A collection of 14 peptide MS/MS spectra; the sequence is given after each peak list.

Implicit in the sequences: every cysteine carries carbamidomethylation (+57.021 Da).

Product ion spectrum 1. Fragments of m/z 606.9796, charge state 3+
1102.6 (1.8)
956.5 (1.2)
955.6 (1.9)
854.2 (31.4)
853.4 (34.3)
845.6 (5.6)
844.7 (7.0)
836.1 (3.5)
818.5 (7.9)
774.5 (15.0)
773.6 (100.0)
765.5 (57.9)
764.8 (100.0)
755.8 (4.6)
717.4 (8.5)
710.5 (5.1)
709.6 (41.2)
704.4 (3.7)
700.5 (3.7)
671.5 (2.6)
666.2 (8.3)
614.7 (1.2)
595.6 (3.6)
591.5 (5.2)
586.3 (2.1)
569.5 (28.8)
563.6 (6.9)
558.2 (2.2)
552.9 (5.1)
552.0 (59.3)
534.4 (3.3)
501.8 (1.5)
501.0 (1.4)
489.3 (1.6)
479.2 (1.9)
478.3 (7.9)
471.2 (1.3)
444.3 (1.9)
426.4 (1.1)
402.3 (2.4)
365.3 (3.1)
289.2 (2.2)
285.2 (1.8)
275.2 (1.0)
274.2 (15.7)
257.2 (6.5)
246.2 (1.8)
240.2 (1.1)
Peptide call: ICQSLDFHNLIISMK, 0.99
Modified residues: only the fixed ones
Bond coverage: 11 of 14
Identified fragments:
365.3 → y3
591.5 → y5
704.4 → y6
818.5 → y7
955.6 → y8
1102.6 → y9
552.0 → y9++
666.2 → y11++
709.6 → y12++
773.6 → y13++
853.4 → y14++
569.5 → y14+++
274.2 → b2
402.3 → b3
489.3 → b4
717.4 → b6
558.2 → b9++
671.5 → b11++
956.5 → y8 iso1

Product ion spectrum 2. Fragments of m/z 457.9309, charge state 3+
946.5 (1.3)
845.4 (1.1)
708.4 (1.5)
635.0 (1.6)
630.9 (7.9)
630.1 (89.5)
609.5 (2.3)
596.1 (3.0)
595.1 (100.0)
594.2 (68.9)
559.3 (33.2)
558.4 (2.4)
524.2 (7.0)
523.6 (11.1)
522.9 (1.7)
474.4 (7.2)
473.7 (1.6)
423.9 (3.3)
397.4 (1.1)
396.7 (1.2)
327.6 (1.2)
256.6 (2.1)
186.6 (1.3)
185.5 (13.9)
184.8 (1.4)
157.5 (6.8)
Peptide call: LAAAVTHVWYLK, 0.99
Modified residues: none
Bond coverage: 5 of 11
Identified fragments:
609.5 → y4
946.5 → y7
523.6 → y8++
594.2 → y10++
630.1 → y11++
185.5 → b2

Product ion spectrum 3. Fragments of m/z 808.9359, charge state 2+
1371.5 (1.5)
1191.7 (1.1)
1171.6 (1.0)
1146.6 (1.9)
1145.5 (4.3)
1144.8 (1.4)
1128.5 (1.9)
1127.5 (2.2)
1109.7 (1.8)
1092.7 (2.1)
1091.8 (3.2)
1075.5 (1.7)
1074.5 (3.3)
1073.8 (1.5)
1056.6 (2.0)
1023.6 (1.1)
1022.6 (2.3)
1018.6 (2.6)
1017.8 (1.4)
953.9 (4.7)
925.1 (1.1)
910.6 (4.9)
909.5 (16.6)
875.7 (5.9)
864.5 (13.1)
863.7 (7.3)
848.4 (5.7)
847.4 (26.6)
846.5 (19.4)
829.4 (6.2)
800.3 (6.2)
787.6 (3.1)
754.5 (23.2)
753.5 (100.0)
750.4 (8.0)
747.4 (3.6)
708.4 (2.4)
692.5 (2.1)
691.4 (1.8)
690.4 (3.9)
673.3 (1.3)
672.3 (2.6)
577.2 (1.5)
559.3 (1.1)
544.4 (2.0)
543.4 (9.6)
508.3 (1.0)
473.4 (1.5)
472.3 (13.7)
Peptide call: ETYNSLGVPIAPTVR, 0.90
Modified residues: none
Bond coverage: 5 of 14
Identified fragments:
472.3 → y4
543.4 → y5
753.5 → y7
909.5 → y9
1022.6 → y10
708.4 → b6
864.5 → b8
1074.5 → b10
1145.5 → b11
690.4 → b6-H2O
747.4 → b7-H2O
846.5 → b8-H2O
847.4 → b8-NH3
1056.6 → b10-H2O
1127.5 → b11-H2O
473.4 → y4 iso1
544.4 → y5 iso1
754.5 → y7 iso1
848.4 → b8-NH3 iso1
910.6 → y9 iso1
1023.6 → y10 iso1
1075.5 → b10 iso1
1128.5 → b11-H2O iso1
1146.6 → b11 iso1

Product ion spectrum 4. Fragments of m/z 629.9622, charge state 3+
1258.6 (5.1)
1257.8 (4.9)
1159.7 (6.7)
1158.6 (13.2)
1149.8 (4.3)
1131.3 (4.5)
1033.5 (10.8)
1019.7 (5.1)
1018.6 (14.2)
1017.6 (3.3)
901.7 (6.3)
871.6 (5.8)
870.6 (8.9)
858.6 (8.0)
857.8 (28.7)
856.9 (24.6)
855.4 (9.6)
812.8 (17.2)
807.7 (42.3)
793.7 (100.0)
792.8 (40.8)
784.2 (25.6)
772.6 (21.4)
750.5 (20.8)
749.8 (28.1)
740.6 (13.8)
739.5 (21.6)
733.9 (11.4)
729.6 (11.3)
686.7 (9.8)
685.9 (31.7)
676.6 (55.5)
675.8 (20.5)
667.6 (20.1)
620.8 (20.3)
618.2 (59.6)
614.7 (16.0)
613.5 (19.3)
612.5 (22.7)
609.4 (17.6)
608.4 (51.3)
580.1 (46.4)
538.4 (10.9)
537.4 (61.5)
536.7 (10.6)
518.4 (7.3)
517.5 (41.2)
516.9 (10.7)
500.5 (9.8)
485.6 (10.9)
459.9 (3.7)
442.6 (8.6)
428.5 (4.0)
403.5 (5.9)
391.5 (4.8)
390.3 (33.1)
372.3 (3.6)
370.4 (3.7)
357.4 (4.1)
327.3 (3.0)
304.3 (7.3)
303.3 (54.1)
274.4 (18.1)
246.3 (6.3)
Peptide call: ETNPLNSVYMMAFSGAR, 0.99
Modified residues: none
Bond coverage: 10 of 16
Identified fragments:
246.3 → y2
303.3 → y3
390.3 → y4
537.4 → y5
608.4 → y6
739.5 → y7
370.4 → y7++
870.6 → y8
1033.5 → y9
517.5 → y9++
772.6 → y14++
855.4 → b8
428.5 → b8++
1018.6 → b9
1149.8 → b10
676.6 → b12++
793.7 → b14++
857.8 → b16++
372.3 → y4-H2O
327.3 → b3-H2O
667.6 → y12++ or b12-H2O++
391.5 → y4 iso1
538.4 → y5 iso1
609.4 → y6 iso1
871.6 → y8 iso1
1019.7 → b9 iso1

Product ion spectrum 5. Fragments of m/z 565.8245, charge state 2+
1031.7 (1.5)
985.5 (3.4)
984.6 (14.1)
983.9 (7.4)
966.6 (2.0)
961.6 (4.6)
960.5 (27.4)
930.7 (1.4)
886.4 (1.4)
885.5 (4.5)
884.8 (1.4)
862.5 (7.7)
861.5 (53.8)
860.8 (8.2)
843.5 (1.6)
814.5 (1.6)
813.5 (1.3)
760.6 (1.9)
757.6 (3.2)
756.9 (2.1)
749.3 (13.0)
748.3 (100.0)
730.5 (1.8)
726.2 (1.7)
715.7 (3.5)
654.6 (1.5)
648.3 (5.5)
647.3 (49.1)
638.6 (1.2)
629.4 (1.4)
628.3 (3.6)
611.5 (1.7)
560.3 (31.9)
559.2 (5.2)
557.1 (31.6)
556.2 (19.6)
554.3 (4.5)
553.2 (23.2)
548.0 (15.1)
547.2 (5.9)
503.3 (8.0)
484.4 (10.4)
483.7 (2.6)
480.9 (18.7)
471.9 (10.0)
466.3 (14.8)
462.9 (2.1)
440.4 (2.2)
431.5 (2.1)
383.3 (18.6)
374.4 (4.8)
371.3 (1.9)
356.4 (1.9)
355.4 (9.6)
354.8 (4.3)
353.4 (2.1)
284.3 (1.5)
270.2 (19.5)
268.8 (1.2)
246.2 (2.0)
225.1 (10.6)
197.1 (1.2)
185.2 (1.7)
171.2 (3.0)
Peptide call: VAVITSGEQVK, 0.99
Modified residues: none
Bond coverage: 9 of 10
Identified fragments:
246.2 → y2
374.4 → y3
503.3 → y4
560.3 → y5
647.3 → y6
748.3 → y7
861.5 → y8
431.5 → y8++
960.5 → y9
480.9 → y9++
171.2 → b2
270.2 → b3
383.3 → b4
484.4 → b5
628.3 → b7
757.6 → b8
885.5 → b9
984.6 → b10
471.9 → y9-H2O++
466.3 → b5-H2O
557.1 → precursor-H2O++
648.3 → y6 iso1
749.3 → y7 iso1
862.5 → y8 iso1
886.4 → b9 iso1
961.6 → y9 iso1
985.5 → b10 iso1

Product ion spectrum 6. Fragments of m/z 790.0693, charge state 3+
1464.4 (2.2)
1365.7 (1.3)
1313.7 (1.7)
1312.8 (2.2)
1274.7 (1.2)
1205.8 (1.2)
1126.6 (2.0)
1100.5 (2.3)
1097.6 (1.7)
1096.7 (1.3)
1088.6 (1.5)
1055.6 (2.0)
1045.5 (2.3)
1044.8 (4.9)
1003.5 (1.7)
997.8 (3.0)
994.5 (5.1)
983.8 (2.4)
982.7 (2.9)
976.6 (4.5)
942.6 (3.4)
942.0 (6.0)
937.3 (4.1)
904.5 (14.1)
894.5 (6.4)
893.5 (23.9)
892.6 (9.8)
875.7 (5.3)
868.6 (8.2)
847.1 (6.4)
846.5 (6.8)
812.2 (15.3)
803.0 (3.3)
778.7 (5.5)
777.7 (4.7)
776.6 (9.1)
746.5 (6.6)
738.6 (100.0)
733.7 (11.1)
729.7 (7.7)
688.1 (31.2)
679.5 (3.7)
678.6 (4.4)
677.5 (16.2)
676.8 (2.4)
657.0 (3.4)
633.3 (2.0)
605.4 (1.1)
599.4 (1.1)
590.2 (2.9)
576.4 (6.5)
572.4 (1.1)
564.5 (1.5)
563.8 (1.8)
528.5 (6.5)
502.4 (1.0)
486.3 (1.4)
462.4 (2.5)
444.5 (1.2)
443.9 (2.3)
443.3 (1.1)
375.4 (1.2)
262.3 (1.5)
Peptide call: IGDSIFLFTPNCVQVTNSLSR, 0.99
Modified residues: only the fixed ones
Bond coverage: 12 of 20
Identified fragments:
462.4 → y4
576.4 → y5
677.5 → y6
776.6 → y7
904.5 → y8
688.1 → y12++
738.6 → y13++
812.2 → y14++
868.6 → y15++
942.0 → y16++
746.5 → b7
893.5 → b8
994.5 → b9
1365.7 → b12
846.5 → b15++
997.8 → b18++
803.0 → y14-H2O++
875.7 → b8-H2O
976.6 → b9-H2O
678.6 → y6 iso1
777.7 → y7 iso1
894.5 → b8 iso1

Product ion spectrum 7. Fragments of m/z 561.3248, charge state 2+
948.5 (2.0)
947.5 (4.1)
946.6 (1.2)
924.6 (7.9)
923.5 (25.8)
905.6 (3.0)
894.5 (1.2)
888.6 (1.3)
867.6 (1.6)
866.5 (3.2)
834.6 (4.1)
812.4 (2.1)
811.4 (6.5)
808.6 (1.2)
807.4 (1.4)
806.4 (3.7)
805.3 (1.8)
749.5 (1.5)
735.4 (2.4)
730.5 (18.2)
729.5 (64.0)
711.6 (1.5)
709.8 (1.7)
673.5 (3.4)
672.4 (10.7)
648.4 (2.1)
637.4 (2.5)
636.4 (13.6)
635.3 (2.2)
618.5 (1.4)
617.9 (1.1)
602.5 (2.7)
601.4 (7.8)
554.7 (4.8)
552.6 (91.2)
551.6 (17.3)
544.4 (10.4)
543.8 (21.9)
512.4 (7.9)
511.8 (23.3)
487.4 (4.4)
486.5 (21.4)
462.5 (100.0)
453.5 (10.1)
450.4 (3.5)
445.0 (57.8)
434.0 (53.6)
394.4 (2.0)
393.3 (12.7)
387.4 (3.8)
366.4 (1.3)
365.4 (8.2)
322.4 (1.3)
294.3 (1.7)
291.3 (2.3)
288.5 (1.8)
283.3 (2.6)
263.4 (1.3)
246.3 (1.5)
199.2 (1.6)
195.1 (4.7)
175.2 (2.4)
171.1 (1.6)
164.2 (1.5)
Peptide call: VVGHGADVVLR, 0.99
Modified residues: none
Bond coverage: 10 of 10
Identified fragments:
175.2 → y1
387.4 → y3
486.5 → y4
601.4 → y5
672.4 → y6
729.5 → y7
866.5 → y8
434.0 → y8++
923.5 → y9
462.5 → y9++
511.8 → y10++
393.3 → b4
450.4 → b5
636.4 → b7
735.4 → b8
834.6 → b9
947.5 → b10
905.6 → y9-H2O
453.5 → y9-H2O++
365.4 → y7++ or a4
552.6 → precursor-H2O++
394.4 → b4 iso1
487.4 → y4 iso1
602.5 → y5 iso1
637.4 → b7 iso1
673.5 → y6 iso1
730.5 → y7 iso1
867.6 → y8 iso1
924.6 → y9 iso1
948.5 → b10 iso1

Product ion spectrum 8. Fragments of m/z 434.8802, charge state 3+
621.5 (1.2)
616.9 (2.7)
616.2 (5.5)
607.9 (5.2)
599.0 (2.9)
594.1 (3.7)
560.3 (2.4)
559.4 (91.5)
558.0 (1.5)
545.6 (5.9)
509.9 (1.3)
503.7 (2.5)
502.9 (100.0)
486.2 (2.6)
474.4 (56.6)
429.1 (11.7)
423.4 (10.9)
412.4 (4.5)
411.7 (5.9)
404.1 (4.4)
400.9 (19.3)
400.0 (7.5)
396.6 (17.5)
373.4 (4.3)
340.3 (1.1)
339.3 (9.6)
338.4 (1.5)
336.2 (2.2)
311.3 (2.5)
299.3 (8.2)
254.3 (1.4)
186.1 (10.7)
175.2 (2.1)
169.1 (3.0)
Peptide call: ANLGFEVMHER, 0.99
Modified residues: none
Bond coverage: 7 of 10
Identified fragments:
175.2 → y1
336.2 → y5++
400.9 → y6++
474.4 → y7++
502.9 → y8++
559.4 → y9++
616.2 → y10++
186.1 → b2
299.3 → b3
169.1 → b2-NH3
339.3 → b4-NH3
429.1 → precursor-H2O+++

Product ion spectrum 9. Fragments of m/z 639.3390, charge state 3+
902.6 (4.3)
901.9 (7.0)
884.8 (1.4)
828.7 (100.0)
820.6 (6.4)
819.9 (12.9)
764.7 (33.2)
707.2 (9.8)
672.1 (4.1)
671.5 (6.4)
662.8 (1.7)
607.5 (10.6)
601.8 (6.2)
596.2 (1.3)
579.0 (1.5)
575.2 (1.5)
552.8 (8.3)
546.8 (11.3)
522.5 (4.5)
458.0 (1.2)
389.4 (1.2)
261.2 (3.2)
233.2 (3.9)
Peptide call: IFQDAQGIELERPFPR, 0.99
Modified residues: none
Bond coverage: 7 of 15
Identified fragments:
522.5 → y8++
607.5 → y10++
671.5 → y11++
707.2 → y12++
764.7 → y13++
828.7 → y14++
552.8 → y14+++
901.9 → y15++
601.8 → y15+++
261.2 → b2
546.8 → y14-H2O+++
233.2 → a2
819.9 → y14-NH3++ or y14-H2O++

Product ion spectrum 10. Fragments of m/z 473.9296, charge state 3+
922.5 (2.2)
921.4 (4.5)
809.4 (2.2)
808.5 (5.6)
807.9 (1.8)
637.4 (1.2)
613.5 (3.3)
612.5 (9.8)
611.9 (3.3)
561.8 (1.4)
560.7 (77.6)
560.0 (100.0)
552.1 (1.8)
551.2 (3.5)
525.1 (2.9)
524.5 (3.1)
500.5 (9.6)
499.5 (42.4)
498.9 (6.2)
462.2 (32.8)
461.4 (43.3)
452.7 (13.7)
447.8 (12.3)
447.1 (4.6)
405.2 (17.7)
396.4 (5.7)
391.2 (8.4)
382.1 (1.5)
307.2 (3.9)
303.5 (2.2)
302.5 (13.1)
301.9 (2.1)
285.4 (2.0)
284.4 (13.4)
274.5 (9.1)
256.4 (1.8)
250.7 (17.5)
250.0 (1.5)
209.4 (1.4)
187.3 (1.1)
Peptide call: DWAHQGLLPGVVK, 0.90
Modified residues: none
Bond coverage: 4 of 12
Identified fragments:
499.5 → y5
250.7 → y5++
612.5 → y6
307.2 → y6++
524.5 → y10++
560.0 → y11++
808.5 → b7
921.4 → b8
461.4 → b8++
452.7 → b8-H2O++ or b8-NH3++
500.5 → y5 iso1
613.5 → y6 iso1
809.4 → b7 iso1
922.5 → b8 iso1

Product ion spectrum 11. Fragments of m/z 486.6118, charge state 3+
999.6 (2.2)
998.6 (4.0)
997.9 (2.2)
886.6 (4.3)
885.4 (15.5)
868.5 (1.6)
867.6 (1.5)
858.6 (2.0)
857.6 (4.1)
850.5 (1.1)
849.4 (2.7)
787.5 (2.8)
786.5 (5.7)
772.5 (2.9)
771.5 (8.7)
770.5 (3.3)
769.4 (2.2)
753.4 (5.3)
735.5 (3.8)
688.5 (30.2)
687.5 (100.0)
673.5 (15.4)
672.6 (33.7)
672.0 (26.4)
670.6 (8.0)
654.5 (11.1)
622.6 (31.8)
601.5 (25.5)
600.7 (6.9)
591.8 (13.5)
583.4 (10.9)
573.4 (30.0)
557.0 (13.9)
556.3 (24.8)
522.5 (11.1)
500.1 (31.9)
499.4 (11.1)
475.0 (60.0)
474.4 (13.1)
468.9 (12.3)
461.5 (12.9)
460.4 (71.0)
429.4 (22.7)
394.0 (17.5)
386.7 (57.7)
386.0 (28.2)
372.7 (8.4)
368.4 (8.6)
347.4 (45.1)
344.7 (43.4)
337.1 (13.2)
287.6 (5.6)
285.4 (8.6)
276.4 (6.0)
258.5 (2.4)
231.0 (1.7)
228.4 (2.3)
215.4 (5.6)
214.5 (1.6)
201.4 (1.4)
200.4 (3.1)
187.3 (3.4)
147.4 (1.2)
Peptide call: ITTVGEAVNIIAEK, 0.99
Modified residues: none
Bond coverage: 9 of 13
Identified fragments:
276.4 → y2
347.4 → y3
460.4 → y4
573.4 → y5
687.5 → y6
786.5 → y7
394.0 → y7++
857.6 → y8
429.4 → y8++
522.5 → y10++
622.6 → y12++
215.4 → b2
601.5 → b6
337.1 → b7++
771.5 → b8
885.4 → b9
998.6 → b10
500.1 → b10++
591.8 → b12++
670.6 → y6-NH3
654.5 → b7-H2O
187.3 → a2
556.3 → b11++ or y5-NH3
672.6 → b7 or y13++
461.5 → y4 iso1
688.5 → y6 iso1
772.5 → b8 iso1
787.5 → y7 iso1
858.6 → y8 iso1
886.6 → b9 iso1
999.6 → b10 iso1

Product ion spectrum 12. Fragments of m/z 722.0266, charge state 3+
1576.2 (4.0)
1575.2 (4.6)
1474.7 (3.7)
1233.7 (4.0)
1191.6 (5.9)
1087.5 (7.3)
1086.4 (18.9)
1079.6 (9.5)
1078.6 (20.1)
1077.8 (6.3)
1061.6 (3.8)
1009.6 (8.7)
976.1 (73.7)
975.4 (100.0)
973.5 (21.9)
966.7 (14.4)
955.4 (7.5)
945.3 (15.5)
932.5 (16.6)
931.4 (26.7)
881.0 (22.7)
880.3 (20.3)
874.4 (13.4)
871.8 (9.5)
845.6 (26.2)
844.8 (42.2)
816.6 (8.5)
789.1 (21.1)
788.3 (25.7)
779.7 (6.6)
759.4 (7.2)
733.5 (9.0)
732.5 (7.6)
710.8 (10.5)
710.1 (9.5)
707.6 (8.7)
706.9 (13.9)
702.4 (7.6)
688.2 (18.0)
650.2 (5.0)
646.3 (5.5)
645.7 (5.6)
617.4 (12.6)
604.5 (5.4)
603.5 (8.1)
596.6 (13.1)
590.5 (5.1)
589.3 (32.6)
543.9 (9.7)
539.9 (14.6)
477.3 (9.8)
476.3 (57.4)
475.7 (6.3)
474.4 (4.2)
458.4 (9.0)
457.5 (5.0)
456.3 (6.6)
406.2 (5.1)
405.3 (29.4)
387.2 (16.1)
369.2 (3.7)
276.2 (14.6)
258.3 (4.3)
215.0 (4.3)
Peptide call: DVSSDLAGEVLFDNLIAEEK, 0.99
Modified residues: none
Bond coverage: 14 of 19
Identified fragments:
276.2 → y2
405.3 → y3
476.3 → y4
589.3 → y5
702.4 → y6
816.6 → y7
931.4 → y8
1078.6 → y9
539.9 → y9++
1191.6 → y10
596.6 → y10++
710.8 → y12++
975.4 → y18++
215.0 → b2
688.2 → b7
874.4 → b9
973.5 → b10
543.9 → b11++
1233.7 → b12
788.3 → b15++
844.8 → b16++
945.3 → b18++
1009.6 → b19++
387.2 → y3-H2O
458.4 → y4-H2O
1061.6 → y9-NH3
966.7 → y18-H2O++
617.4 → b6 or b12++
880.3 → b17++ or y16-NH3++
406.2 → y3 iso1
477.3 → y4 iso1
590.5 → y5 iso1
932.5 → y8 iso1
1079.6 → y9 iso1

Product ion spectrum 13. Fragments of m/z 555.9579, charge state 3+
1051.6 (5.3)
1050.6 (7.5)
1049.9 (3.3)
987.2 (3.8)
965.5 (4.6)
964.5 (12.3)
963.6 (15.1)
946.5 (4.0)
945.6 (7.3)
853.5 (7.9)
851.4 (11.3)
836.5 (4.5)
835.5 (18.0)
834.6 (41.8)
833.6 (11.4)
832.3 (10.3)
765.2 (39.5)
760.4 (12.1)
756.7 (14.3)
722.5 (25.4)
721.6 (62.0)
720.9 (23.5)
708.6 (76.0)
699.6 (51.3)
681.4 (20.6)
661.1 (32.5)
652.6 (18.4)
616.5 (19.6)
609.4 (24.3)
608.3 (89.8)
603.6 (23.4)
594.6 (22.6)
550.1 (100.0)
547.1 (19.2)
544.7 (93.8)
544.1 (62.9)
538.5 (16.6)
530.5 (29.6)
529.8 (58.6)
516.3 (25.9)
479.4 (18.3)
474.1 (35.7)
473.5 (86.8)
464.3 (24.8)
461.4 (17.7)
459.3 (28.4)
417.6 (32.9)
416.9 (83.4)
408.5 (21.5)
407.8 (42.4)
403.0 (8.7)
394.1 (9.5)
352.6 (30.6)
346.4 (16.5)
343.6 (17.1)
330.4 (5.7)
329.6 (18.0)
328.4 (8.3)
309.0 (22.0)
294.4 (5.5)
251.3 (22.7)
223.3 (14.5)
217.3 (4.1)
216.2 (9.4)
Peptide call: HILDHSEILFDQAK, 0.99
Modified residues: none
Bond coverage: 11 of 13
Identified fragments:
461.4 → y4
608.3 → y5
721.6 → y6
834.6 → y7
417.6 → y7++
963.6 → y8
1050.6 → y9
708.6 → y12++
765.2 → y13++
251.3 → b2
479.4 → b4
616.5 → b5
309.0 → b5++
352.6 → b6++
832.3 → b7
416.9 → b7++
945.6 → b8
473.5 → b8++
529.8 → b9++
603.6 → b10++
661.1 → b11++
760.4 → b13++
407.8 → b7-H2O++
464.3 → b8-H2O++
223.3 → a2
346.4 → y3 or b3-H2O
594.6 → y10++ or b10-H2O++
550.1 → precursor-H2O+++
609.4 → y5 iso1
722.5 → y6 iso1
835.5 → y7 iso1
1051.6 → y9 iso1

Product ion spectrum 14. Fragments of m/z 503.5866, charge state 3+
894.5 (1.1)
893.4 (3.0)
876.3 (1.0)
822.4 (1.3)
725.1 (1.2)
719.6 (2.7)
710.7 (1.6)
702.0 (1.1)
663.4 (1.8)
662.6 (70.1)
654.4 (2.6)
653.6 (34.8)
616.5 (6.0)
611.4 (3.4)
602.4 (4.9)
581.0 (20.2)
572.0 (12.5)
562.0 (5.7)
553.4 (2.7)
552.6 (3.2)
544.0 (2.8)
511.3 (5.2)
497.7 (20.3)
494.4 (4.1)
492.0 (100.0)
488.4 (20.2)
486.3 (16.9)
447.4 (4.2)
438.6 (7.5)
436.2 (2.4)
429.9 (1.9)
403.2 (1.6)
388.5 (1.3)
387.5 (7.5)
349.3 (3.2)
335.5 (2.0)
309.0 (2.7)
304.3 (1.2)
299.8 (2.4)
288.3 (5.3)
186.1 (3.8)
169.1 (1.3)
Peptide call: ANYSRDDAQTVIR, 0.99
Modified residues: none
Bond coverage: 8 of 12
Identified fragments:
288.3 → y2
387.5 → y3
488.4 → y4
616.5 → y5
309.0 → y5++
581.0 → y10++
662.6 → y11++
719.6 → y12++
186.1 → b2
349.3 → b3
822.4 → b7
893.4 → b8
447.4 → b8++
511.3 → b9++
562.0 → b10++
611.4 → b11++
572.0 → y10-H2O++
653.6 → y11-H2O++
602.4 → b11-H2O++
497.7 → precursor-H2O+++
388.5 → y3 iso1
894.5 → b8 iso1

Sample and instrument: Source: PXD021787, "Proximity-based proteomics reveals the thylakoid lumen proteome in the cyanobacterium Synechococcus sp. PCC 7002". The study covers Synechococcus sp. and Picosynechococcus sp. PCC 7002. Digest: trypsin. The instrument used was Q Exactive HF-X. MS2 resolution: low (0.5 m/z tolerance).